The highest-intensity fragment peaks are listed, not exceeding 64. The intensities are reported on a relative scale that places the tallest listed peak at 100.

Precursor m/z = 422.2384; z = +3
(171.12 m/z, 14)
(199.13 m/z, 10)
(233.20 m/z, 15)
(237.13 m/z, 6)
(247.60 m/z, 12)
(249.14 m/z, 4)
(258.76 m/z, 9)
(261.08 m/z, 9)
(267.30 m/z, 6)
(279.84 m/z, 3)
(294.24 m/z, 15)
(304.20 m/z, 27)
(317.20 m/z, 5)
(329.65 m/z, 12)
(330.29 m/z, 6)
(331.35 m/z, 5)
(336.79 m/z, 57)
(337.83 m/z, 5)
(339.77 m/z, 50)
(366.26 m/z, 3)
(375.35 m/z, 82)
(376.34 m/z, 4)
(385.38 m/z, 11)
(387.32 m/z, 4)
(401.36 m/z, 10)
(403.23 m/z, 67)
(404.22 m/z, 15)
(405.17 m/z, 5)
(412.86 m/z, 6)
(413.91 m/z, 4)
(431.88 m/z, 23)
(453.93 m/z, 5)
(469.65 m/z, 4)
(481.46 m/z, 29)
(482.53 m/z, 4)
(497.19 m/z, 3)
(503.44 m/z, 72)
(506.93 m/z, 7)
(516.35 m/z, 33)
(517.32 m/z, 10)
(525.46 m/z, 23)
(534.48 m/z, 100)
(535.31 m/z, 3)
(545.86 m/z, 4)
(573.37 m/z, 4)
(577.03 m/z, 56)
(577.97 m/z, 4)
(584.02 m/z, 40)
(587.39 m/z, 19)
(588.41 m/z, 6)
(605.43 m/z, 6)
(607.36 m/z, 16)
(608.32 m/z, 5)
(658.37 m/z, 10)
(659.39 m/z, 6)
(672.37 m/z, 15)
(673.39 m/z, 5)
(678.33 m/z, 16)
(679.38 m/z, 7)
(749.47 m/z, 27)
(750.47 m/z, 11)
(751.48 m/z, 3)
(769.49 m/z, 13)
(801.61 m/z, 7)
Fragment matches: {"y2 +ER": 304.20, "y3 +V": 403.23, "y4 +L": 516.35, "y4++": 258.76, "y5 +A": 587.39, "y5++": 294.24, "y6 +A": 658.37, "y6++": 329.65, "b4++": 199.13, "b5++ +P": 247.60, "b6 +L": 607.36, "b7 +A": 678.33, "b7++": 339.77, "b8 +A": 749.47, "b8++": 375.35, "b9++ +L": 431.88, "b10++ +V": 481.46, "b11++ +E": 545.86, "y3 iso1": 404.22, "y4 iso1": 517.32, "y5 iso1": 588.41, "b6 iso1": 608.32, "b7 iso1": 679.38, "b8 iso1": 750.47}
Peptide: HTGTPLAALVER, 99%
Formula: C55H93N17O17
Calculated monoisotopic mass: 1263.6935 Da
Share of listed intensity explained: 48%
Bond coverage: 8 of 11
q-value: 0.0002
From protein: Uncharacterized protein (CHLRE_12g510550v5, A0A2K3D2L5)
Organism: Chlamydomonas reinhardtii
Precursor neutral mass: 1263.693 Da

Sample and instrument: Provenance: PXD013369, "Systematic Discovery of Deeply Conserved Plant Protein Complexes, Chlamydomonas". The sample comes from Chlamydomonas reinhardtii. Conditions of this sample: run type: fraction series; strain: UTEX 2337 (cell wall-less); material: whole cells; extract: nuclear extract (CelLytic PN kit); method: size exclusion fractionation (BioSep-SEC-s4000), Orbitrap Fusion; fraction: 27. Digestion enzyme: trypsin. Low-resolution MS/MS; allow 0.5 m/z on fragment masses.